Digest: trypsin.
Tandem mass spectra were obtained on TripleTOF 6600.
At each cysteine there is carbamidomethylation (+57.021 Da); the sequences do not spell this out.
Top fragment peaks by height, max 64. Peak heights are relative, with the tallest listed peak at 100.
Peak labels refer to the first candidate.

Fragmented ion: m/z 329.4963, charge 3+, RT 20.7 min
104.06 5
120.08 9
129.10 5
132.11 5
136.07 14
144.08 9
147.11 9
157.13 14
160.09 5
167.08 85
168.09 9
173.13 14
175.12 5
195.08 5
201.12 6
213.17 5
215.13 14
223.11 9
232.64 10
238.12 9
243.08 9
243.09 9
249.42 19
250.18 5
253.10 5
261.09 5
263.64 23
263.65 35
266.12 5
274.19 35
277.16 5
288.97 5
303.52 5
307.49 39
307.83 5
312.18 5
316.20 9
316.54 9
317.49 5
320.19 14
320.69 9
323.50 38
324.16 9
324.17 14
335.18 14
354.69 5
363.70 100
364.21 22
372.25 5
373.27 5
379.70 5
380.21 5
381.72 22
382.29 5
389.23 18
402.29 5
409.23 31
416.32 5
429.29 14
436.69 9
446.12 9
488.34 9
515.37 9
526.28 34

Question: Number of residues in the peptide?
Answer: 8 residues long.

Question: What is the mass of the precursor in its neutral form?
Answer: 985.467 Da, calculated as (m/z − 1.00728) × 3.

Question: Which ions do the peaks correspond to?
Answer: 175.12 (y1 +R); 274.19 (y2 +V); 526.28 (y4 +HD); 263.64 (y4^2); 320.19 (y5^2 +L); 363.70 (y6^2 +S); 261.09 (b2 +EM); 354.69 (y6-H2O^2); 243.08 (b2-H2O); 323.50 (precursor-H2O^3); 320.69 (y5^2 isotope)

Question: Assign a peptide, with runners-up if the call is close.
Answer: EMSLHDVR - confident